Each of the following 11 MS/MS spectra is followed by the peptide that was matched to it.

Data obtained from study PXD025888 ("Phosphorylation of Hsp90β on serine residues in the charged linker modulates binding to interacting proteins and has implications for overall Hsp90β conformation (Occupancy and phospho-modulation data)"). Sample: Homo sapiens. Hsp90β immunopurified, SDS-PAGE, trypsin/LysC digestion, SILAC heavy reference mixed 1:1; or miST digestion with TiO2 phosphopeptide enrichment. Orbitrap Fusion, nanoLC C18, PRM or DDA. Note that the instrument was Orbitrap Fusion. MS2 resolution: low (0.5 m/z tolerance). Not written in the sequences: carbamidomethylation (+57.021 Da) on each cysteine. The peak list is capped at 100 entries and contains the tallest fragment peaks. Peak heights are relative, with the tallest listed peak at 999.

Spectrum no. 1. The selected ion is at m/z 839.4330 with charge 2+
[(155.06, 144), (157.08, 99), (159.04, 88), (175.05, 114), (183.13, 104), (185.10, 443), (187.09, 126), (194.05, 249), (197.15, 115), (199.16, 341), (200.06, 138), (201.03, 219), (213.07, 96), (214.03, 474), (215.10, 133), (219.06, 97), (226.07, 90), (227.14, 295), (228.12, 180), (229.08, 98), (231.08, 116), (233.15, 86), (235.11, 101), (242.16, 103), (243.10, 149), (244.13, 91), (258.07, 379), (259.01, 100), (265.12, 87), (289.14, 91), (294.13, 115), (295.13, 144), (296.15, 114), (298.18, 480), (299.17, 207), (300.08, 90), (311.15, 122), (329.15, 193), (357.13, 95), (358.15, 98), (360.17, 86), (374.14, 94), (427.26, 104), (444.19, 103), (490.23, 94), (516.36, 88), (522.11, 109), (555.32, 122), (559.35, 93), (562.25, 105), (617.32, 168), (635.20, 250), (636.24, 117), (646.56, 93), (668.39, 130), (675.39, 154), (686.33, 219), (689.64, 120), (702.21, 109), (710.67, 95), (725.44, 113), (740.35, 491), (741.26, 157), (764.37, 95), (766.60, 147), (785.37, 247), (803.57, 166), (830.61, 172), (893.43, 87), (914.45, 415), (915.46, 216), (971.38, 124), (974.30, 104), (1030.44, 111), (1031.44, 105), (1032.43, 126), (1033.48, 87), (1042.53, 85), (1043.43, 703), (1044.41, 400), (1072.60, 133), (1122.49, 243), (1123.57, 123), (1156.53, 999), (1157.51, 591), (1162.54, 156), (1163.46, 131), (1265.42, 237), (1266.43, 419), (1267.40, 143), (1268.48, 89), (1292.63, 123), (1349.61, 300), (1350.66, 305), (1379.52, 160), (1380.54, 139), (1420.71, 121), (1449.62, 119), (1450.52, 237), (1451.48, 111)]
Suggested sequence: AGEAGK[+8.0142]LEEVMQELR[+10.0083], 99%
Modified residues: a heavy SILAC label on K6 and a heavy SILAC label on R15
Cleavages seen: 12 of 14
Marked peaks: 185.10 [y1] | 258.07 [b3] | 298.18 [y2] | 311.15 [b4-H2O] | 329.15 [b4] | 358.15 [a5] | 427.26 [y3] | 522.11 [b6 or y8++] | 555.32 [y4] | 617.32 [b7-H2O] | 675.39 [y11++] | 686.33 [y5] | 764.37 [b8] | 785.37 [y6] | 830.61 [precursor-H2O++] | 893.43 [b9] | 914.45 [y7] | 915.46 [y7 iso1] | 1043.43 [y8] | 1044.41 [y8 iso1] | 1156.53 [y9] | 1157.51 [y9 iso1] | 1292.63 [y10] | 1349.61 [y11] | 1350.66 [y11 iso1] | 1420.71 [y12]

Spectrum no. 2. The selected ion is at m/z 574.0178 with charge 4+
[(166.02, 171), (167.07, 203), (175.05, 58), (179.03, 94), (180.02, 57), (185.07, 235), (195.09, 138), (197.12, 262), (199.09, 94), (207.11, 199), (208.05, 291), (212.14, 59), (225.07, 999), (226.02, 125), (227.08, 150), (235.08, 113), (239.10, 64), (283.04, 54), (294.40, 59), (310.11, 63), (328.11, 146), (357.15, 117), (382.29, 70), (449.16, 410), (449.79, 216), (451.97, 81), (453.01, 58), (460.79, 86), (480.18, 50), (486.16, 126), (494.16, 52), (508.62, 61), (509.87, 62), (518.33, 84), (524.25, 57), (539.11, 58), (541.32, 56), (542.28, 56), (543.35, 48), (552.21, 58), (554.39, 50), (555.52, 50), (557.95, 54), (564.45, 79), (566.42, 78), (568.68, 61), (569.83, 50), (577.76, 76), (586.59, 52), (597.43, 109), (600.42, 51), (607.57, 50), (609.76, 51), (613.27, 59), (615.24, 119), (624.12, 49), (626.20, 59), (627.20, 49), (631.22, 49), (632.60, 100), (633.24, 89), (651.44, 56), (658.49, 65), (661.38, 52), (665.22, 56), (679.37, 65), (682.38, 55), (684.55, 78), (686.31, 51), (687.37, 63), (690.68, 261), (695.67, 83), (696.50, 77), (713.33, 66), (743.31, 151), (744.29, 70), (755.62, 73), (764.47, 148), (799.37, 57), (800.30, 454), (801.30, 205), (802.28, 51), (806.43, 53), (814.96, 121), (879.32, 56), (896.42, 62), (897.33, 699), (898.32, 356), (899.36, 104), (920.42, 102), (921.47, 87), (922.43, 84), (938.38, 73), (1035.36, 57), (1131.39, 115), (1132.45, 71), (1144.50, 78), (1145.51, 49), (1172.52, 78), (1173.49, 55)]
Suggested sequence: SHPETLTHTASPHPGGAEEGDR[+10.0083], 99%
Modified residues: a heavy SILAC label on R22
Cleavages seen: 15 of 21
Marked peaks: 167.07 [y1-H2O] | 179.03 [y3++] | 185.07 [y1] | 197.12 [a2] | 207.11 [b2-H2O] | 225.07 [b2] | 357.15 [y3] | 449.16 [y9++] | 486.16 [y4] | 552.21 [b5] | 566.42 [y11++] | 609.76 [y12++] | 615.24 [y5] | 665.22 [b6] | 686.31 [y6] | 695.67 [y14++] | 743.31 [y7] | 744.29 [y7 iso1] | 764.47 [y15++] | 800.30 [y8] | 801.30 [y8 iso1] | 814.96 [y16++] | 879.32 [y9-H2O] | 897.33 [y9] | 898.32 [y9 iso1] | 1131.39 [y11] | 1132.45 [y11 iso1] | 1144.50 [b11-H2O] | 1145.51 [b11-H2O iso1]

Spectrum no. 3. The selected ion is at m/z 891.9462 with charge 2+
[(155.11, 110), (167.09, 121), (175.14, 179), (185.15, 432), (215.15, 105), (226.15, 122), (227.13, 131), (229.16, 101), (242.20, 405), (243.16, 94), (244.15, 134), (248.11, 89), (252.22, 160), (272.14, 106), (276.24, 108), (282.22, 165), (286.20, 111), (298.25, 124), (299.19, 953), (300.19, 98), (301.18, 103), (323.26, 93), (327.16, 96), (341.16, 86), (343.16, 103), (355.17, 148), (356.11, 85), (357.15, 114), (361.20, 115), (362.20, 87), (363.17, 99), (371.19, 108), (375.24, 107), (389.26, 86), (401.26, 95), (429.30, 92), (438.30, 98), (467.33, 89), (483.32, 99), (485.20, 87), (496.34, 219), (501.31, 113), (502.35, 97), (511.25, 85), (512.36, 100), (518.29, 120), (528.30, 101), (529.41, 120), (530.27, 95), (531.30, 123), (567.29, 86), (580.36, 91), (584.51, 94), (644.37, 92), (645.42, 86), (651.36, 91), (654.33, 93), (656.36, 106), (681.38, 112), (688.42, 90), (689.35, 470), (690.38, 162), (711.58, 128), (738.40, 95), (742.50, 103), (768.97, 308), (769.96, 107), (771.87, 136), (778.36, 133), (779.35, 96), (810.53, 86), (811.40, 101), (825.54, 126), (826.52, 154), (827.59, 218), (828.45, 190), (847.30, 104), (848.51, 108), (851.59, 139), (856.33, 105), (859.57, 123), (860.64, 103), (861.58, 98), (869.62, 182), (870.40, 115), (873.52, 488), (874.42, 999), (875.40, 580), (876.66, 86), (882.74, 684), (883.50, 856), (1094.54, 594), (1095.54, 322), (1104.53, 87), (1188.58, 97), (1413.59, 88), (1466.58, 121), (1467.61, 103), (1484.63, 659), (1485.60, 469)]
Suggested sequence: R[+10.0083]SNVLTGLQDSSTDNR[+10.0083], 99%
Modified residues: a heavy SILAC label on R1 and a heavy SILAC label on R16
Cleavages seen: 8 of 15
Marked peaks: 167.09 [y1-H2O] | 185.15 [y1] | 226.15 [a2] | 299.19 [y2] | 467.33 [b4] | 580.36 [b5] | 681.38 [b6] | 689.35 [y6] | 690.38 [y6 iso1] | 738.40 [b7] | 851.59 [b8] | 882.74 [precursor-H2O++] | 1094.54 [b10] | 1095.54 [b10 iso1] | 1484.63 [b14] | 1485.60 [b14 iso1]

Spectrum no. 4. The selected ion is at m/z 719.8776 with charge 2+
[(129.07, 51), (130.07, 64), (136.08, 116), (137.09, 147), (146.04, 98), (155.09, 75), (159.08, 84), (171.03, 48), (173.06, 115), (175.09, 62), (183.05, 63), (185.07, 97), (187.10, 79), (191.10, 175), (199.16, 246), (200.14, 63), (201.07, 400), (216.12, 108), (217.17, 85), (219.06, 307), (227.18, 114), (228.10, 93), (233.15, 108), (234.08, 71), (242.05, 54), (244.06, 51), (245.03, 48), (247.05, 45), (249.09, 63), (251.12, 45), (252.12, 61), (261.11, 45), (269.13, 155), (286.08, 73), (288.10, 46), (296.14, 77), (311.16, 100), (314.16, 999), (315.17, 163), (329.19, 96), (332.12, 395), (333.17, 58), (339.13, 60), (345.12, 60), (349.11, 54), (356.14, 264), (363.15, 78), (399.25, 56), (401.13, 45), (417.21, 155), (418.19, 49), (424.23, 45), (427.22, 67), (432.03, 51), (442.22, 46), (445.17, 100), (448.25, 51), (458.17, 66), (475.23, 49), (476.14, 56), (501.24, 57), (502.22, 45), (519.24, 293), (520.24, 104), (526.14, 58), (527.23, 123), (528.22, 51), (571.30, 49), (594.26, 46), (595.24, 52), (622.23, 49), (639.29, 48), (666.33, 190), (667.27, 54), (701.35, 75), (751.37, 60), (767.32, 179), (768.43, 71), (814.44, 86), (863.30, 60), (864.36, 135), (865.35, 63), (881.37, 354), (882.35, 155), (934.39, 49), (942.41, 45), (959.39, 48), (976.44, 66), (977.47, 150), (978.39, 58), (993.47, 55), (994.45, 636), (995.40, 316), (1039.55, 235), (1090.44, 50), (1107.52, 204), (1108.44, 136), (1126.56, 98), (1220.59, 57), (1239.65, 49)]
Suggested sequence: MSLIINTFYSNK[+8.0142], 99%
Modified residues: a heavy SILAC label on K12
Cleavages seen: 10 of 11
Marked peaks: 136.08 [imm. Y] | 137.09 [y1-H2O] | 155.09 [y1] | 191.10 [a2] | 201.07 [b2-H2O] | 219.06 [b2] | 251.12 [y2-H2O] | 252.12 [y2-NH3] | 269.13 [y2] | 314.16 [b3-H2O] | 332.12 [b3] | 339.13 [y3-NH3] | 356.14 [y3] | 417.21 [a4] | 427.22 [b4-H2O] | 445.17 [b4] | 501.24 [y4-H2O] | 519.24 [y4] | 520.24 [y4 iso1] | 666.33 [y5] | 667.27 [y5 iso1] | 767.32 [y6] | 768.43 [y6 iso1] | 863.30 [y7-H2O] | 864.36 [y7-NH3] | 865.35 [y7-NH3 iso1] | 881.37 [y7] | 882.35 [y7 iso1] | 976.44 [y8-H2O] | 977.47 [y8-NH3] | 978.39 [y8-NH3 iso1] | 994.45 [y8] | 995.40 [y8 iso1] | 1107.52 [y9] | 1108.44 [y9 iso1] | 1220.59 [y10]

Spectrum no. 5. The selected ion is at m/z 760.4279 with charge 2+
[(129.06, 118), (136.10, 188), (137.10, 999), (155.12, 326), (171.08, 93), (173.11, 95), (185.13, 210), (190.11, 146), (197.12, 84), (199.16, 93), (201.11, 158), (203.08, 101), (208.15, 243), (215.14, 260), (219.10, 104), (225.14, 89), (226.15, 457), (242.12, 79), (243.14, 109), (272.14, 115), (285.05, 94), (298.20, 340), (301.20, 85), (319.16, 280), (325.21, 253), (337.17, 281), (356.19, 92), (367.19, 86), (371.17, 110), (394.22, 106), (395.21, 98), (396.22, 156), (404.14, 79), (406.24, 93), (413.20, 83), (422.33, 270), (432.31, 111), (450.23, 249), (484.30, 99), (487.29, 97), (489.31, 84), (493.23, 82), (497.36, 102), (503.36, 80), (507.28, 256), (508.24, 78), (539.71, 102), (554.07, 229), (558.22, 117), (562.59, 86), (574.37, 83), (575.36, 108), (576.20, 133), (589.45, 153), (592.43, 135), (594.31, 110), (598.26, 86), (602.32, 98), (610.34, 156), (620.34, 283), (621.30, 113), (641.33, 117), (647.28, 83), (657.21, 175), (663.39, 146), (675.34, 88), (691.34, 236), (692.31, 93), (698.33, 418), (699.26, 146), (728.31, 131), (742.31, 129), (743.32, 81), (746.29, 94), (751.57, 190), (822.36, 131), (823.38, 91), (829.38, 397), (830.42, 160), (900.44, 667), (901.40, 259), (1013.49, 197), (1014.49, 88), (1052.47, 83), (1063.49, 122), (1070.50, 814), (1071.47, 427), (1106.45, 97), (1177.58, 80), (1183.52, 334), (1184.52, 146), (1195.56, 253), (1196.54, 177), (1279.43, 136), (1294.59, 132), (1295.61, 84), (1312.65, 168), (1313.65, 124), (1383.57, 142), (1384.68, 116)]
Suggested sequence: K[+8.0142]AEIGIAMGSGTAVAK[+8.0142], 99%
Modified residues: a heavy SILAC label on K1 and a heavy SILAC label on K16
Cleavages seen: 14 of 15
Marked peaks: 137.10 [y1-H2O] | 155.12 [y1] | 190.11 [b2-H2O] | 208.15 [b2] | 226.15 [y2] | 319.16 [b3-H2O] | 325.21 [y3] | 337.17 [b3] | 396.22 [y4] | 422.33 [a4] | 432.31 [b4-H2O] | 450.23 [b4] | 489.31 [b5-H2O] | 497.36 [y5] | 503.36 [b11-H2O++] | 507.28 [b5] | 508.24 [b5 iso1] | 592.43 [y13++ or a6] | 602.32 [b6-H2O] | 620.34 [b6] | 621.30 [b6 iso1] | 641.33 [y7] | 663.39 [a7] | 691.34 [b7] | 692.31 [b7 iso1] | 698.33 [y8] | 699.26 [y8 iso1] | 751.57 [precursor-H2O++] | 822.36 [b8] | 829.38 [y9] | 830.42 [y9 iso1] | 900.44 [y10] | 901.40 [y10 iso1] | 1013.49 [y11] | 1014.49 [y11 iso1] | 1052.47 [y12-H2O] | 1070.50 [y12] | 1071.47 [y12 iso1] | 1106.45 [b12-H2O] | 1177.58 [b13-H2O] | 1183.52 [y13] | 1184.52 [y13 iso1] | 1195.56 [b13] | 1196.54 [b13 iso1] | 1294.59 [b14] | 1312.65 [y14] | 1313.65 [y14 iso1] | 1383.57 [y15] | 1384.68 [y15 iso1]

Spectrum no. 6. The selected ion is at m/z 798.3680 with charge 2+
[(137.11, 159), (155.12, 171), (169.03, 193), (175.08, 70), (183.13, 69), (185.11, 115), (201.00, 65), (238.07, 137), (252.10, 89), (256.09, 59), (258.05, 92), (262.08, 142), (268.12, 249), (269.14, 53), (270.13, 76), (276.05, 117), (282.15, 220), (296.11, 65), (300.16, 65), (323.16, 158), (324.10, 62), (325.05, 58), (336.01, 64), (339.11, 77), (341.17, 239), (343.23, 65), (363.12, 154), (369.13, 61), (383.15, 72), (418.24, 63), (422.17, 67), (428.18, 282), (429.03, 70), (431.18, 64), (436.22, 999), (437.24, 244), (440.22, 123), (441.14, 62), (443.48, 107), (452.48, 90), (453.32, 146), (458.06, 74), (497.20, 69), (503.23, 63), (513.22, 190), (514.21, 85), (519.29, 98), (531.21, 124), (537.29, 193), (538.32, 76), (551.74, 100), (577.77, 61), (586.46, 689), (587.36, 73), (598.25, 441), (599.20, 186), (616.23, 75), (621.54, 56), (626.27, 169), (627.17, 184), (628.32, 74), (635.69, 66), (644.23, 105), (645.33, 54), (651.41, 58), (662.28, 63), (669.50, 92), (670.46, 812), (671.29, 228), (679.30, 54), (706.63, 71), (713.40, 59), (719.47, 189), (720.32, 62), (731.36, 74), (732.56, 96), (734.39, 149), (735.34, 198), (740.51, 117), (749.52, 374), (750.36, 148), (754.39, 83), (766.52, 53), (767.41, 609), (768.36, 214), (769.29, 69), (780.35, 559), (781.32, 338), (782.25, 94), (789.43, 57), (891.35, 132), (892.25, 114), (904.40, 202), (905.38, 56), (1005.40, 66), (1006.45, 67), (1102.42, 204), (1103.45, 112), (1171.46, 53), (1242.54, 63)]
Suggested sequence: SAPAS[+79.9663]PTHPGLMSPR[+10.0083], 95%
Modified residues: phosphorylation on S5 and a heavy SILAC label on R15
Cleavages seen: 9 of 14
Marked peaks: 185.11 [y1] | 238.07 [b3-H2O] | 256.09 [b3] | 282.15 [y2] | 369.13 [y3] | 503.23 [y9++] | 551.74 [y10++] | 586.46 [y11-H3PO4++] | 670.46 [y6 or y13-H3PO4++] | 719.47 [y13++] | 731.36 [b8-H3PO4] | 749.52 [precursor-H3PO4++] | 767.41 [y7] | 768.36 [y7 iso1] | 789.43 [precursor-H2O++] | 904.40 [y8] | 905.38 [y8 iso1] | 1005.40 [y9] | 1102.42 [y10] | 1103.45 [y10 iso1] | 1171.46 [y11-H3PO4] | 1242.54 [y12-H3PO4]

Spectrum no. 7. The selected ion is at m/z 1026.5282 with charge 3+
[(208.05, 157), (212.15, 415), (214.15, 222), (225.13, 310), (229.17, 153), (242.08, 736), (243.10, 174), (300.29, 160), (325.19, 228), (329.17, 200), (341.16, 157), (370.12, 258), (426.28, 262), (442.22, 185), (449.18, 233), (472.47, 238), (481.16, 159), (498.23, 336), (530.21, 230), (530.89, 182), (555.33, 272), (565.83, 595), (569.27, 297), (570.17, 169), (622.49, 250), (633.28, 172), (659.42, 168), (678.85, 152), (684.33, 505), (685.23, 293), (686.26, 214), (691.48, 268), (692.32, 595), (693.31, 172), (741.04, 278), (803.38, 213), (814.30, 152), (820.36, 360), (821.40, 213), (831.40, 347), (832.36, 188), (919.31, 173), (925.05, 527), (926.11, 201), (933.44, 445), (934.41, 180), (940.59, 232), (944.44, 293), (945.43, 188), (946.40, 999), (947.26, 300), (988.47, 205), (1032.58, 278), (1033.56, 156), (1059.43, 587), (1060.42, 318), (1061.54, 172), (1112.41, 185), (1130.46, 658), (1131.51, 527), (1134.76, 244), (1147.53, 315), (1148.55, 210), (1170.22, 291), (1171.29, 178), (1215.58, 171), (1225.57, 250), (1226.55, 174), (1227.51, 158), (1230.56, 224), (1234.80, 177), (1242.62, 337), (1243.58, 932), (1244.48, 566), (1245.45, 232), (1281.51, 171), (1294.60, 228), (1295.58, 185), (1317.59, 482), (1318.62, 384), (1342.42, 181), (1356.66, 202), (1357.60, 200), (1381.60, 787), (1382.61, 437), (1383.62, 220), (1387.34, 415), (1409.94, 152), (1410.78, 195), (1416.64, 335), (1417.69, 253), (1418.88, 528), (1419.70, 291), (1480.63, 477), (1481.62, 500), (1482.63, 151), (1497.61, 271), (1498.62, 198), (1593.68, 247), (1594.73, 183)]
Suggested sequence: IQPGSQQADFLDALIVSM[+15.9949]DVIQHETIGK[+8.0142], 99%
Modified residues: oxidation on M18 and a heavy SILAC label on K28
Cleavages seen: 16 of 27
Marked peaks: 212.15 [y2] | 242.08 [b2] | 325.19 [y3] | 426.28 [y4] | 555.33 [y5] | 691.48 [y12++] | 692.32 [y6] | 693.31 [y6 iso1] | 741.04 [y13++] | 803.38 [y7-NH3] | 820.36 [y7] | 821.40 [y7 iso1] | 933.44 [y8] | 934.41 [y8 iso1] | 1032.58 [y9] | 1033.56 [y9 iso1] | 1134.76 [y20++] | 1147.53 [y10] | 1148.55 [y10 iso1] | 1170.22 [y21++] | 1294.60 [y11] | 1295.58 [y11 iso1] | 1317.59 [b24-H2O++] | 1381.60 [y12] | 1382.61 [y12 iso1] | 1418.88 [y26++] | 1480.63 [y13] | 1481.62 [y13 iso1] | 1593.68 [y14] | 1594.73 [y14 iso1]

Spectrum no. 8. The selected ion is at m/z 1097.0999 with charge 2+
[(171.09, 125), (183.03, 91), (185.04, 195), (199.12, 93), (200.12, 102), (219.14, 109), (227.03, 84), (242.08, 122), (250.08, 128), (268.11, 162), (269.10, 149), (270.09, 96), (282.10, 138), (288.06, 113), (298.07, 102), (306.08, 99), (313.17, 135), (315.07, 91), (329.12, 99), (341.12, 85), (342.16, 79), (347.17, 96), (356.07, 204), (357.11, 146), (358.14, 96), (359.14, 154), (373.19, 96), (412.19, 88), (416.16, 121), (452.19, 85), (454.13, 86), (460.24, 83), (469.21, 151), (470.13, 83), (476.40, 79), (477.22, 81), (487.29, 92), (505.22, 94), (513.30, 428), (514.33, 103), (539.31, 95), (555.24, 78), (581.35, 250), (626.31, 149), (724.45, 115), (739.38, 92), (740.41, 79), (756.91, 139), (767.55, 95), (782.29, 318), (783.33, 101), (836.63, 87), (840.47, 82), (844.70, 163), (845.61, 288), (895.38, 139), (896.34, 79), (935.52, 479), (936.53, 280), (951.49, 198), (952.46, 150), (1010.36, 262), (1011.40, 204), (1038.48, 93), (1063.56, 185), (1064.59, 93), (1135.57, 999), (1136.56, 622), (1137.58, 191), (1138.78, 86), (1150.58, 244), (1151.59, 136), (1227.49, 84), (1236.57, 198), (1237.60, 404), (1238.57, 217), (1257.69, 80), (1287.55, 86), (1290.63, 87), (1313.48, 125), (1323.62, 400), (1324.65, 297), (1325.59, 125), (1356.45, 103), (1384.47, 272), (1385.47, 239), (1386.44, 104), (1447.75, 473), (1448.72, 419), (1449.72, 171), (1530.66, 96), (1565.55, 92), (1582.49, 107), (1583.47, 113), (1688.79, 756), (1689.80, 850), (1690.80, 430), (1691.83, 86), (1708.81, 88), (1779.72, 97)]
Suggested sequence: FAQSAPGSPLSSQPVLITVQR[+10.0083], 99%
Modified residues: a heavy SILAC label on R21
Cleavages seen: 14 of 20
Marked peaks: 185.04 [y1] | 219.14 [b2] | 313.17 [y2] | 329.12 [b3-H2O] | 347.17 [b3] | 412.19 [y3] | 416.16 [b4-H2O] | 477.22 [a5] | 505.22 [b5] | 513.30 [y4] | 514.33 [y4 iso1] | 626.31 [y5] | 724.45 [y13++] | 739.38 [y6] | 935.52 [y8] | 936.53 [y8 iso1] | 1063.56 [y9] | 1064.59 [y9 iso1] | 1150.58 [y10] | 1151.59 [y10 iso1] | 1237.60 [y11] | 1238.57 [y11 iso1] | 1447.75 [y13] | 1448.72 [y13 iso1] | 1688.79 [y16] | 1689.80 [y16 iso1]

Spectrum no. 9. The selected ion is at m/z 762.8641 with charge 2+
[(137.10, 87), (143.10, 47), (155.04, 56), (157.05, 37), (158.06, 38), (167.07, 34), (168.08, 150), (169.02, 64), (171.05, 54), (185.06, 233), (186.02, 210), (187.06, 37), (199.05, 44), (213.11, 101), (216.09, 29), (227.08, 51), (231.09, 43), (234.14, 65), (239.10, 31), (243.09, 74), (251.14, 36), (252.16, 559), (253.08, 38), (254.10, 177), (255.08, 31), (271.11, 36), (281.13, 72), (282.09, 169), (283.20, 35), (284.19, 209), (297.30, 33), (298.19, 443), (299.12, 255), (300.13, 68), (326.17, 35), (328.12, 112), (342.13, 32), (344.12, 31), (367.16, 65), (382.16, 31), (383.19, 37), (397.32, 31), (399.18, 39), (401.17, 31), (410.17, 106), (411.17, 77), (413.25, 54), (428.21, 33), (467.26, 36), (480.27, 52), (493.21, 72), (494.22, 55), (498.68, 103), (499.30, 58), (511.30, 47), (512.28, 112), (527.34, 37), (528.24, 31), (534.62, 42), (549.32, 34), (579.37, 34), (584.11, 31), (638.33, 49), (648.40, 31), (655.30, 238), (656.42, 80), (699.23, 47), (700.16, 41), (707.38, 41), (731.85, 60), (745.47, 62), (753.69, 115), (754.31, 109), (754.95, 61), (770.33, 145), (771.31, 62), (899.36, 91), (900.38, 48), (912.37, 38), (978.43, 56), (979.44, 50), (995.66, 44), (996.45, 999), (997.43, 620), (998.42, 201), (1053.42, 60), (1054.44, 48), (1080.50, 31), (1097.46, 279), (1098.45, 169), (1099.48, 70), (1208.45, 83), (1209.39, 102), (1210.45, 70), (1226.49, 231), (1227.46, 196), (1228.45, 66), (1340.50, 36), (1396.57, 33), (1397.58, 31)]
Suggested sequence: QGIETPEDQNDLR[+10.0083], 99%
Modified residues: a heavy SILAC label on R13
Cleavages seen: 12 of 12
Marked peaks: 158.06 [a2] | 167.07 [y1-H2O] | 168.08 [b2-H2O or y1-NH3] | 185.06 [y1] | 186.02 [b2] | 271.11 [a3] | 282.09 [b3-NH3] | 298.19 [y2] | 299.12 [b3] | 410.17 [b4-H2O] | 413.25 [y3] | 428.21 [b4] | 498.68 [y8++] | 511.30 [b5-H2O] | 512.28 [b5-NH3] | 527.34 [y4] | 638.33 [y5-NH3] | 655.30 [y5] | 656.42 [y5 iso1] | 753.69 [precursor-H2O++] | 770.33 [y6] | 771.31 [y6 iso1] | 899.36 [y7] | 900.38 [y7 iso1] | 978.43 [y8-H2O] | 996.45 [y8] | 997.43 [y8 iso1] | 998.42 [b9] | 1080.50 [y9-NH3] | 1097.46 [y9] | 1098.45 [y9 iso1] | 1208.45 [y10-H2O] | 1209.39 [b11-H2O or y10-NH3] | 1226.49 [y10] | 1340.50 [b12] | 1396.57 [y12] | 1397.58 [y12 iso1]

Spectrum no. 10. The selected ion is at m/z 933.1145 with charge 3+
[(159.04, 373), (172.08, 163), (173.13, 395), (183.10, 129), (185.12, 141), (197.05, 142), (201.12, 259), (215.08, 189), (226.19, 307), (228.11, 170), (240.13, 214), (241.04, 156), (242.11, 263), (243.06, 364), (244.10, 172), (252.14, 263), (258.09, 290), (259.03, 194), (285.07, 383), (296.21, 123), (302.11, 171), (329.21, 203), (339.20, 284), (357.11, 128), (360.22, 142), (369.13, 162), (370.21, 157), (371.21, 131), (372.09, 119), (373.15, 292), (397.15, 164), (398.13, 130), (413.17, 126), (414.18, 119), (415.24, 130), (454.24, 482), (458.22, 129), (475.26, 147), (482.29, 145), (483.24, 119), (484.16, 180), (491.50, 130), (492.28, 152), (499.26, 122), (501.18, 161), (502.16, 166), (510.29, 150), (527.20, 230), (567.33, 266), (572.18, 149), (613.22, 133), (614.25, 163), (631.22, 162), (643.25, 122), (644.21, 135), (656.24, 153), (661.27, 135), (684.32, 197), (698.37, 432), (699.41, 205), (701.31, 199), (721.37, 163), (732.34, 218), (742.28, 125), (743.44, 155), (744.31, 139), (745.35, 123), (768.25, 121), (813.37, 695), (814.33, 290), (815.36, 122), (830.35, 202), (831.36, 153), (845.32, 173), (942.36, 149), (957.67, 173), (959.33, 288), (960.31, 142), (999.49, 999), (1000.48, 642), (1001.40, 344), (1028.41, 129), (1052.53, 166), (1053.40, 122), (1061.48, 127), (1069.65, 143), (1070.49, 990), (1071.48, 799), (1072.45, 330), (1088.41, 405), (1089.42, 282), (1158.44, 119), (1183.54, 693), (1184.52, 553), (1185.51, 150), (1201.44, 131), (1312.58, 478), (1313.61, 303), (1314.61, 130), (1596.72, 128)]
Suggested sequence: SLQENEEEEIGNLELAWDMLDLAK[+8.0142], 99%
Modified residues: a heavy SILAC label on K24
Cleavages seen: 19 of 23
Marked peaks: 159.04 [imm. W] | 173.13 [a2] | 183.10 [b2-H2O] | 201.12 [b2] | 226.19 [y2] | 329.21 [b3] | 339.20 [y3] | 454.24 [y4] | 458.22 [b4] | 567.33 [y5] | 572.18 [b5] | 698.37 [y6] | 699.41 [y6 iso1] | 701.31 [b6] | 743.44 [b13++] | 813.37 [y7] | 814.33 [y7 iso1] | 830.35 [b7] | 942.36 [b8-NH3] | 959.33 [b8] | 960.31 [b8 iso1] | 999.49 [y8] | 1000.48 [y8 iso1] | 1052.53 [y9-H2O] | 1053.40 [y9-H2O iso1] | 1070.49 [y9] | 1071.48 [y9 iso1] | 1088.41 [b9] | 1089.42 [b9 iso1] | 1183.54 [y10] | 1184.52 [y10 iso1] | 1201.44 [b10] | 1312.58 [y11] | 1313.61 [y11 iso1] | 1596.72 [y14]

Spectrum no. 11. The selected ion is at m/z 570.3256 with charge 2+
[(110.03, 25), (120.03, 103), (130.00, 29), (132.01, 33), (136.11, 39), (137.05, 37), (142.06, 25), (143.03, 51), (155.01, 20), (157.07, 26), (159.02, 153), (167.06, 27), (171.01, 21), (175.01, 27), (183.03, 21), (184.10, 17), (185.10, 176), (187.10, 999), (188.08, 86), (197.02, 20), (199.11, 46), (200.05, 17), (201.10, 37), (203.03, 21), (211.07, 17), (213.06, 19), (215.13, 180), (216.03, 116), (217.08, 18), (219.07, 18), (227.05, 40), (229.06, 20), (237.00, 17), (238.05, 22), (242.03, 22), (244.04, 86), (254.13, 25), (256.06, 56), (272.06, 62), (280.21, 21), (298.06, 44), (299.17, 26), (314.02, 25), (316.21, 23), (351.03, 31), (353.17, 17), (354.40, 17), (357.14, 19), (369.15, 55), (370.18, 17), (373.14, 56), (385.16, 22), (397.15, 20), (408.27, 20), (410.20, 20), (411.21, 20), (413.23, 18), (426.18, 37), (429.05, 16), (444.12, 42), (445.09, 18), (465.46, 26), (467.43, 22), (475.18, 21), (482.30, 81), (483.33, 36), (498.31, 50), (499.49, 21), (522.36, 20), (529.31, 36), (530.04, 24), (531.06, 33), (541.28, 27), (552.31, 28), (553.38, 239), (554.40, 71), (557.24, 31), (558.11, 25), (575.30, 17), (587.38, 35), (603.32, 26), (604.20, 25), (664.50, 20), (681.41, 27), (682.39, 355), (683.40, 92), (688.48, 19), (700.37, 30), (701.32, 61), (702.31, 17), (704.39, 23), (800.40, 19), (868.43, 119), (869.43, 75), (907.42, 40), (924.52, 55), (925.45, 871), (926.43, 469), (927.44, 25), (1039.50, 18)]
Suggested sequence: TLGWEALLAR[+10.0083], 99%
Modified residues: a heavy SILAC label on R10
Cleavages seen: 8 of 9
Marked peaks: 159.02 [imm. W] | 167.06 [y1-H2O] | 185.10 [y1] | 187.10 [a2] | 197.02 [b2-H2O] | 215.13 [b2] | 244.04 [a3] | 254.13 [b3-H2O] | 256.06 [y2] | 272.06 [b3] | 369.15 [y3] | 370.18 [y3 iso1] | 482.30 [y4] | 553.38 [y5] | 554.40 [y5 iso1] | 587.38 [b5] | 682.39 [y6] | 683.40 [y6 iso1] | 868.43 [y7] | 869.43 [y7 iso1] | 907.42 [y8-H2O] | 925.45 [y8] | 926.43 [y8 iso1]